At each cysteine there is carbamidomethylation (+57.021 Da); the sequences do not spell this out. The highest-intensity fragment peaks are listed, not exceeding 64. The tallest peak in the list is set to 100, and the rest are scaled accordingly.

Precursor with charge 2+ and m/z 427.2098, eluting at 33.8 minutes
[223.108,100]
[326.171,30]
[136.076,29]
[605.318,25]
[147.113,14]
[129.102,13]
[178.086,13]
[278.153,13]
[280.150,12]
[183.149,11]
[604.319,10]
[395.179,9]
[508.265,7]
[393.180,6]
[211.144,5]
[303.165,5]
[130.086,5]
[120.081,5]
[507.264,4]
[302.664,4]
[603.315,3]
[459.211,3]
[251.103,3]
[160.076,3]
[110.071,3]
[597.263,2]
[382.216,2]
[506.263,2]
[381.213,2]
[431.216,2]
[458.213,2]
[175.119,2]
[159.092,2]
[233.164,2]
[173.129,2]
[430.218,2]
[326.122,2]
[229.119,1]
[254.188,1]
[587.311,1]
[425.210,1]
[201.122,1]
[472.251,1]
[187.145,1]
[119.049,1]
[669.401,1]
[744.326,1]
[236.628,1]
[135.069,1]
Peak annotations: 129.102 -> y1-H2O, 130.086 -> y1-NH3, 136.076 -> imm Y, 147.113 -> y1, 183.149 -> internal PL-CO, 201.122 -> internal LD-CO, 211.144 -> internal PL, 223.108 -> a2, 229.119 -> internal LD, 251.103 -> b2, 278.153 -> y2, 326.171 -> internal PLD, 393.180 -> y3, 506.263 -> y4, 603.315 -> y5
Best match: SYPLDMK
P(correct): 98%
Mods: none
Chemical formula: C38H60N8O12S
Calculated monoisotopic mass: 852.4051 Da
Intensity explained: 63%
Backbone bonds with an ion: 5 of 6
Taxon: Homo sapiens
Neutral mass: 852.405 Da
Specificity: one end was not made by the enzyme
Residues the ladder does not order: S1-Y2

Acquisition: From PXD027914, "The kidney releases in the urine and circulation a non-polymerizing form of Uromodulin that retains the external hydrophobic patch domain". The sample derives from Homo sapiens. The enzyme used for digestion was trypsin. Ions fragmented via HCD.